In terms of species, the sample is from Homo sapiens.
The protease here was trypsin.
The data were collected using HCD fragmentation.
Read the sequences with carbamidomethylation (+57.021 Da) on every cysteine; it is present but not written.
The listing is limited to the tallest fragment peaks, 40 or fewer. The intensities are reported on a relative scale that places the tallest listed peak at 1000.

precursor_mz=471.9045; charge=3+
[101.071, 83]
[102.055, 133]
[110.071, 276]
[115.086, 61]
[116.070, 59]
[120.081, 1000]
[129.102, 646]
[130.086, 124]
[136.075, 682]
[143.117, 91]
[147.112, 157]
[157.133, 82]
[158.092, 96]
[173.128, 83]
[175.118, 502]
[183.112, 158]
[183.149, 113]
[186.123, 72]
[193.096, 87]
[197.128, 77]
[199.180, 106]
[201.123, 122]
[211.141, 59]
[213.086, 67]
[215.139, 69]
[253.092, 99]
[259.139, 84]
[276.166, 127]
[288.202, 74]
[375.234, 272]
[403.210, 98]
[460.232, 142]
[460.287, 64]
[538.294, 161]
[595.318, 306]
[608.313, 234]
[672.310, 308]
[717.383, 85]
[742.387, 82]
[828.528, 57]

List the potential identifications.
#1 RVM(ox)GPDFGYVTR [99%]

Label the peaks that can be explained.
y1 (175.118), y2 (276.166), y3 (375.234), y4 (538.294), y5 (595.318), y6 (742.387), b3 (403.210), b4 (460.232), b6 (672.310), y1-NH3 (158.092), y2-NH3 (259.139), b2-NH3²⁺ (120.081), b6-CH4SO (608.313), internal-VT-CO (173.128), internal-VT-H2O (183.112), internal-VT (201.123), internal-PD (213.086), imm Y (136.075)